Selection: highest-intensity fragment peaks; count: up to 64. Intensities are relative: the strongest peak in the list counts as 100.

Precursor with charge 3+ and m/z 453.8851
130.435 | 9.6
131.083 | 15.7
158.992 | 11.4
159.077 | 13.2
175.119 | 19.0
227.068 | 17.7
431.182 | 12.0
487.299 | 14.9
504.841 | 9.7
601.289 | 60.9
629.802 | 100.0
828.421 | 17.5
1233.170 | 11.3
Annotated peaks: {"175.12": "y1+", "487.30": "y4+", "828.42": "y7+", "601.29": "y10++", "629.80": "y11++", "159.08": "b2+", "131.08": "a2+", "431.18": "internal GGC[Carbamidomethyl]R"}
Likeliest peptide: TGGC[Carbamidomethyl]RPEDAQIR - probable
Formula: C53H90N20O20S
Theoretical neutral mass: 1358.6361 Da
Mass error: -1.9 ppm
Explained intensity: 81%
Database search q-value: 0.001
From protein: DNA, SC111 (AO090701000859, Q2U7F6)
Protein's organism: Aspergillus oryzae
Neutral mass: 1358.633 Da
Residues the ladder does not order: G3-R5, P6-D8, A9-I11

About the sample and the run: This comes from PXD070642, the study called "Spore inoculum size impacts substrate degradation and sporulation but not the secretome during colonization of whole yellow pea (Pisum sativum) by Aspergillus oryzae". Species listed for the study: Lathyrus oleraceus and Aspergillus oryzae RIB40. Sample details: material: aqueous extract of colonized pea; time: 7 days; medium: whole yellow pea (solid-state fermentation). Cleaved with trypsin. Instrument of acquisition: Orbitrap Exploris 480.